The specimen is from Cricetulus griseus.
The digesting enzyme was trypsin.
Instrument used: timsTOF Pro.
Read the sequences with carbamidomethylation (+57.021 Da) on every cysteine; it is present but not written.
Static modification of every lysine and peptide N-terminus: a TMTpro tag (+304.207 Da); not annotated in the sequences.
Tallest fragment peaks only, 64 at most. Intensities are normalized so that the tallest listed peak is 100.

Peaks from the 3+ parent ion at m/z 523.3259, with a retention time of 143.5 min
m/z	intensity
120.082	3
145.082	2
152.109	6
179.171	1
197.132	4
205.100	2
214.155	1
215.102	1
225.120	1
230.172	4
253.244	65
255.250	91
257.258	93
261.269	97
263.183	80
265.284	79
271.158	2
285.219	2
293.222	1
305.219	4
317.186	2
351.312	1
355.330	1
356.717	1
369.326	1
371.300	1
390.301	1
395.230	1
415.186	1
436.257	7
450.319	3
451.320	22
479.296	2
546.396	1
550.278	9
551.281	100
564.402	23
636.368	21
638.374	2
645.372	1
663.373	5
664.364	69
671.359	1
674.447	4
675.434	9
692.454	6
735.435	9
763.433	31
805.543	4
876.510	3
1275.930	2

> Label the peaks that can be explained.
[(451.320, "y1 +K"), (564.402, "y2 +L"), (692.454, "y3 +Q"), (805.543, "y4 +L"), (436.257, "b1 +M"), (551.281, "b2 +D"), (664.364, "b3 +L"), (763.433, "b4 +V"), (876.510, "b5 +L"), (546.396, "y2-H2O"), (674.447, "y3-H2O"), (675.434, "y3-NH3"), (636.368, "a3"), (735.435, "a4")]

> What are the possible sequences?
* MDLVLQLK (very high, 99%)